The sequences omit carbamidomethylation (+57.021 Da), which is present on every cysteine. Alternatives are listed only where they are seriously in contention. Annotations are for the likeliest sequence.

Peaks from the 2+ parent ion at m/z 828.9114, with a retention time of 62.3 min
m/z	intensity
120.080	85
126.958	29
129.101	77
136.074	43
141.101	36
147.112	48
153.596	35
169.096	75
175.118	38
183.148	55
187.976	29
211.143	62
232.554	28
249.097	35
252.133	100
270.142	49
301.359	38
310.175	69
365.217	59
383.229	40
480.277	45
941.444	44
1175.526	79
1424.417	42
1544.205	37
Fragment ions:
129.101,y1-H2O
136.074,imm. Y
141.101,int(PA-CO)
147.112,y1
169.096,int(PA)
183.148,a2
211.143,b2
252.133,int(PAT-H2O)
270.142,int(PAT)
310.175,y2
365.217,b4-H2O
383.229,b4
480.277,y4
941.444,y9
1175.526,y11
Call: LPATVYAGTMGDAVYK
Chance of being right: 0.90
Mods: none | Formula: C75H117N17O23S | Calculated monoisotopic mass: 1655.8229 Da | Bonds covered: 7 of 15 | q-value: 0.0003 | From protein: BNR repeat protein (NITMOv2_0429, A0A0K2G7F3) | Position in protein: 87-102 | Precursor neutral mass: 1655.808 Da | Residues the ladder does not order: L1-P2, A3-T4, Y6-A7, G8-D12, A13-V14

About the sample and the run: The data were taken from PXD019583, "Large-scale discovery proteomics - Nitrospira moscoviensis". The specimen is from Nitrospira moscoviensis. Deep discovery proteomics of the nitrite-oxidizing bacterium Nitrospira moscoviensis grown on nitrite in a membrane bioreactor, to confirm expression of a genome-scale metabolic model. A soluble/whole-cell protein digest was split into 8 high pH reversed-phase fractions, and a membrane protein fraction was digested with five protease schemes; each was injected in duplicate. Sample details: run type: fraction series; strain: M-1; genome: NZ_CP011801.1; material: cells; medium: NOB mineral salts medium with nitrite; setting: membrane bioreactor, steady state; extract: soluble protein fraction, high pH reversed-phase fractionated; fraction: high pH fraction 4. Enzyme: trypsin. Which instrument? Q Exactive.